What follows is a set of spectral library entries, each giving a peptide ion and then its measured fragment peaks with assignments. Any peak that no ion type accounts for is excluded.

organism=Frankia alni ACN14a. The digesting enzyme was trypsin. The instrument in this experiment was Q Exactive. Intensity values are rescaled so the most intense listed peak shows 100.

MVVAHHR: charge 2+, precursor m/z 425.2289
72.0816 | 13 "imm. V"
104.0534 | 31 "imm. M"
110.0715 | 15 "imm. H"
112.0875 | 7 "imm. R-NH3"
157.1082 | 4 "y1-H2O"
175.1194 | 64 "y1"
203.1214 | 100 "a2"
231.1172 | 34 "b2"
260.6401 | 15 "y4++"
310.1740 | 22 "y5++"
312.1775 | 15 "y2"
330.1843 | 4 "b3"
359.7088 | 6 "y6++"
449.2358 | 19 "y3"
520.2733 | 36 "y4"
619.3439 | 45 "y5"
Probability: 0.99